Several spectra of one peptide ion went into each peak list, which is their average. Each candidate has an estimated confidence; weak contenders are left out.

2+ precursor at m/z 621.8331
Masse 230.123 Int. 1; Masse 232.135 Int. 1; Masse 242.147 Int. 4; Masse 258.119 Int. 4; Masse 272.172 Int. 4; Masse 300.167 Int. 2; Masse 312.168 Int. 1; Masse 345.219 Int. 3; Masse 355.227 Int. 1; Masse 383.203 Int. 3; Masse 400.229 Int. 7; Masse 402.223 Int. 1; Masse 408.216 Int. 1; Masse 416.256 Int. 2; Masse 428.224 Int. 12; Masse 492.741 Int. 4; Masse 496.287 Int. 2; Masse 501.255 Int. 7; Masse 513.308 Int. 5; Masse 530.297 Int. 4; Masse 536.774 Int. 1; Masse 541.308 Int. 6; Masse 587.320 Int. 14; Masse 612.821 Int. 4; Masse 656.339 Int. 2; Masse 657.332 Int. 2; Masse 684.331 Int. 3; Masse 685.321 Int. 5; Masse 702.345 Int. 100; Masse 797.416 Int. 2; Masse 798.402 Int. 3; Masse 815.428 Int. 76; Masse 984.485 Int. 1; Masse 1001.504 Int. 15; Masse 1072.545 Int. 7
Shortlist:
* GLAWLN[Deamidated]GNAIGR | very high, 99%
Formula: C55H87N17O16; Cleavages seen: 9 of 11
Annotated peaks: int(AW-CO) = 230.123, y2 = 232.135, b3 = 242.147, int(AW) = 258.119, int(WL-CO) = 272.172, int(WL) = 300.167, y3 = 345.219, a4 = 400.229, y8++ = 408.216, y4 = 416.256, b4 = 428.224, y9-NH3++ = 492.741, y9++ = 501.255, a5 = 513.308, y5 = 530.297, y10++ = 536.774, b5 = 541.308, y6 = 587.320, precursor-H2O++ = 612.821, y7-NH3 = 685.321, y7 = 702.345, y8-NH3 = 798.402, y8 = 815.428, y9-NH3 = 984.485, y9 = 1001.504, y10 = 1072.545

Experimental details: The sample derives from Zea mays. Fragmentation used: CID.